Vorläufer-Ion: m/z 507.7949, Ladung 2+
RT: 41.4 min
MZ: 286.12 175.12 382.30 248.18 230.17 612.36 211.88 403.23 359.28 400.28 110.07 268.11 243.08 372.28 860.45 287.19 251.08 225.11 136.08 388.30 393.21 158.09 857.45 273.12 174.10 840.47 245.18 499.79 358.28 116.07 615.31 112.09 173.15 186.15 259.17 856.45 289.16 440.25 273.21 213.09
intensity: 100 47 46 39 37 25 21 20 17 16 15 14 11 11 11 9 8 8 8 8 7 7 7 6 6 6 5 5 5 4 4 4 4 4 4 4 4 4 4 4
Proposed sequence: (+229.16)-GLPDLDR (prob. 0.99)
Modified residues: a TMT 6/10/11-plex tag on the N-terminus | Formula: C41[13C]4H76N11[15N]O14 | Theoretical neutral mass: 1013.5708 Da | Mass error: +4.3 ppm | Share of listed intensity explained: 34%
Explained peaks: imm(R-NH3) at 112.09; y1-NH3 at 158.09; y1 at 175.12; whole tag at 230.17; y2-NH3 at 273.12; b1 at 287.19; a2 at 372.28; b2 at 400.28; y3 at 403.23; b4 at 612.36; y5 at 615.31; b6 at 840.47

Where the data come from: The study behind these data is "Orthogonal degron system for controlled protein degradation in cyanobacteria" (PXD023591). The biological source of the sample is Synechococcus elongatus PCC 7942 = FACHB-805. Sample details: strain: PCC 7942; method: TMT labelling, nanoLC-MS/MS Q Exactive HF-X, HCD DDA; mixed conditions: uninduced, 2 h induced, 4 h induced degron system (3 replicates each). The proteins underwent trypsin digestion.